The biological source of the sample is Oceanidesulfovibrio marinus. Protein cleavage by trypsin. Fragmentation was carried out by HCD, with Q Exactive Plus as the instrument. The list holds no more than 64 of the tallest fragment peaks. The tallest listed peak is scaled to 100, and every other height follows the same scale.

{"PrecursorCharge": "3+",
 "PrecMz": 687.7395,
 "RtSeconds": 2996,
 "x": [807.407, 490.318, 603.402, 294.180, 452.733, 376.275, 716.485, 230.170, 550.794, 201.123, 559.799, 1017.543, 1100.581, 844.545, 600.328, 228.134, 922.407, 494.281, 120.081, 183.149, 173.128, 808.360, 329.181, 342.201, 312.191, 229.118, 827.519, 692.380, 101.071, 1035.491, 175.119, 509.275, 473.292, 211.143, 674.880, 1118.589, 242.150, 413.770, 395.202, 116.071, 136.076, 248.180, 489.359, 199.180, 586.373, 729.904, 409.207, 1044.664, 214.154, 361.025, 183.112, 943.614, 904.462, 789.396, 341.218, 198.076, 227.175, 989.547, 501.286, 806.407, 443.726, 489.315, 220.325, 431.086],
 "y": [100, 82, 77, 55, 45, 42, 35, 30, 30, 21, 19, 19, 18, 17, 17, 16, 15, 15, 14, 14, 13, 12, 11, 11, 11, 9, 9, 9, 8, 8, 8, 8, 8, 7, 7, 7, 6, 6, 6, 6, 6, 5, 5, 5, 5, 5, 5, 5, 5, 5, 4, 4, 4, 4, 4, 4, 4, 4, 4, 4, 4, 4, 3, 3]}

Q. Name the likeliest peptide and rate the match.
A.
  (tmt)-YTPTDPITVQLLNK(tmt) - 99%

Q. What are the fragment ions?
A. immonium Q 101.071; immonium Y 136.076; internal TV-CO 173.128; internal TV-H2O 183.112; internal PI-CO 183.149; internal LL-CO 199.180; internal TV 201.123; internal PI 211.143; internal QL-CO 214.154; internal LL 227.175; internal VQ 228.134; tag ion 230.170; internal QL 242.150; internal PIT-H2O 294.180; internal PIT 312.191; internal TVQ 329.181; internal VQL 341.218; y1 376.275; y2-NH3 473.292; y2 490.318; b2 494.281; y3-NH3 586.373; y3 603.402; b4 692.380; y4 716.485; b5-H2O 789.396; b5 807.407; y5-NH3 827.519; y5 844.545; b6 904.462; y6 943.614; a7 989.547; b7 1017.543; y7 1044.664; b8-H2O 1100.581; b8 1118.589

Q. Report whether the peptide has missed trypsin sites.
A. Missed sites: 0.

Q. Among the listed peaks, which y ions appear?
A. y1, y2, y3, y4, y5, y6 and y7.

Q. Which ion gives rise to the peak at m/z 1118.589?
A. The ion at m/z 1118.589 is b8, corresponding to the first 8 residues (YTPTDPIT), charge 1+.